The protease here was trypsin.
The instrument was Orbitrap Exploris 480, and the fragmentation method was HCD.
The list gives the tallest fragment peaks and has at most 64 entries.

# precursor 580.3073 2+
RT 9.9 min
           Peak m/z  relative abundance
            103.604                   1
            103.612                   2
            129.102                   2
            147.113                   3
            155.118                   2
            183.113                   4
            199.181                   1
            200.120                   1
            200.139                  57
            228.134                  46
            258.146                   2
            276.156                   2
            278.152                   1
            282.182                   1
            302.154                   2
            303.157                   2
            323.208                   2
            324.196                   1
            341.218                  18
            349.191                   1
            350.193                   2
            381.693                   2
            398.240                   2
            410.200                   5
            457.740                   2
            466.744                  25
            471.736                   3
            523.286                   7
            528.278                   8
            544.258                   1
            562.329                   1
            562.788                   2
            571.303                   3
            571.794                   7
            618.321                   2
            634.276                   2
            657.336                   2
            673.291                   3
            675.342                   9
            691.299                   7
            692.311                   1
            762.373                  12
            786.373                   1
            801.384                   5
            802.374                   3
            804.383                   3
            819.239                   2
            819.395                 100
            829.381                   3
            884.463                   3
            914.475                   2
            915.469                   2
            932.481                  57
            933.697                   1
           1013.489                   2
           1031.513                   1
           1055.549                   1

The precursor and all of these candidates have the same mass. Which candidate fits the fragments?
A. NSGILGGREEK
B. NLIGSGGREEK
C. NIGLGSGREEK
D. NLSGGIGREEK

Option B, NLIGSGGREEK.

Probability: 0.99
Labelled peaks:
- y1-H2O, 129.102
- y1, 147.113
- a2, 200.139
- b2, 228.134
- y2-H2O, 258.146
- y2, 276.156
- b3-H2O, 323.208
- b3-NH3, 324.196
- b3, 341.218
- y7^2, 381.693
- b4, 398.240
- y8^2, 410.200
- y9-H2O^2, 457.740
- y9^2, 466.744
- y10^2, 523.286
- precursor-H2O^2, 571.303
- precursor-NH3^2, 571.794
- y5, 618.321
- y6-H2O, 657.336
- y6, 675.342
- y7, 762.373
- y8-H2O, 801.384
- y8-NH3, 802.374
- y8, 819.395
- b9, 884.463
- y9-H2O, 914.475
- y9, 932.481